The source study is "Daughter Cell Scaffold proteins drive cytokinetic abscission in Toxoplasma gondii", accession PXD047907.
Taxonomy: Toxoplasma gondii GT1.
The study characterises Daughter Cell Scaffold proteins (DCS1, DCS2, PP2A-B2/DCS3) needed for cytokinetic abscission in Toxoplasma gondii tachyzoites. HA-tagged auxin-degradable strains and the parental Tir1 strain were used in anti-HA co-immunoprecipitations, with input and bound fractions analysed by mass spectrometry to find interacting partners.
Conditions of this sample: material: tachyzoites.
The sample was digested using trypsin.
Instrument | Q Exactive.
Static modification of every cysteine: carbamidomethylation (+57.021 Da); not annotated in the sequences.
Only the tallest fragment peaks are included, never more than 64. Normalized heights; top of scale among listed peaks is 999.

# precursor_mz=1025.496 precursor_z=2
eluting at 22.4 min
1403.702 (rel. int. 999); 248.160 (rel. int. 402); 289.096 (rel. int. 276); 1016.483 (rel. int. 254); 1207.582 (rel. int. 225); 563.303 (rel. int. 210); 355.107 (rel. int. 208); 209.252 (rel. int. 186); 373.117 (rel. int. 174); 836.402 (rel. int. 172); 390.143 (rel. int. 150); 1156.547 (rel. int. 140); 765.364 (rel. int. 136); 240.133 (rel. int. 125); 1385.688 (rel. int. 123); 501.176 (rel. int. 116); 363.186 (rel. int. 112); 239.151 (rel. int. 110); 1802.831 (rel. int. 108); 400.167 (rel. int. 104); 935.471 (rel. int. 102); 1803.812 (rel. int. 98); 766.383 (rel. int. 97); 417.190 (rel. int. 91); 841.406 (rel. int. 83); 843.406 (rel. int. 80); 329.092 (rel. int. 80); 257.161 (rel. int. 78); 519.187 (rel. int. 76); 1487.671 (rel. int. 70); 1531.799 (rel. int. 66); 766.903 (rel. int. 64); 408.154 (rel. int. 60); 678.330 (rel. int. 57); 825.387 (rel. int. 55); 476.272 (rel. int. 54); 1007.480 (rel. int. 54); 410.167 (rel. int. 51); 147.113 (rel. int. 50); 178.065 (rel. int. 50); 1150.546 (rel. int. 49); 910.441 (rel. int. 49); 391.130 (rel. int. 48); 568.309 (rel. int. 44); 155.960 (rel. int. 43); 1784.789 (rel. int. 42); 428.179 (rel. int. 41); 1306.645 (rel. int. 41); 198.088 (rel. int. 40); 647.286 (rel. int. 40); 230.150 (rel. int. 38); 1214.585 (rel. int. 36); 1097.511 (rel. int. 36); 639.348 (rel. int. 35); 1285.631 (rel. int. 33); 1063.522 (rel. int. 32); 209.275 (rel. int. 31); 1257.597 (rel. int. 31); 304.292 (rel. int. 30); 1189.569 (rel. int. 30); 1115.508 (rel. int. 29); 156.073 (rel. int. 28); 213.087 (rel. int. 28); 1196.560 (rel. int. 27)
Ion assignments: 147.113 y1, 213.087 b2-H2O, 230.150 y2-H2O, 248.160 y2, 257.161 int(QK), 289.096 int(CQ), 363.186 y3, 373.117 b3-H2O, 390.143 int(TCQ), 391.130 b3, 417.190 int(CQK), 476.272 y4, 501.176 b4-H2O, 519.187 b4, 563.303 y5, 568.309 int(PVGSQV), 647.286 b5, 678.330 y6, 765.364 y7, 825.387 b7-H2O, 836.402 y8, 843.406 b7, 910.441 y17 2+, 935.471 y9, 1016.483 precursor-H2O 2+, 1063.522 y10, 1097.511 b10-H2O, 1115.508 b10, 1150.546 y11, 1189.569 y12-H2O, 1196.560 b11-H2O, 1207.582 y12, 1214.585 b11, 1285.631 b12, 1306.645 y13, 1385.688 y14-H2O, 1403.702 y14, 1487.671 b14, 1531.799 y15, 1784.789 b17-H2O, 1802.831 b17
Best hit: ETCQKPVGSQVASDSLDTK [near certain]
Intensity explained: 73%
Bonds covered: 17 of 18
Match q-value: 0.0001
Protein match: Uncharacterized protein (TGGT1_205320, S7W309)
Protein's organism: Toxoplasma gondii
Stretches of unproven order: E1-T2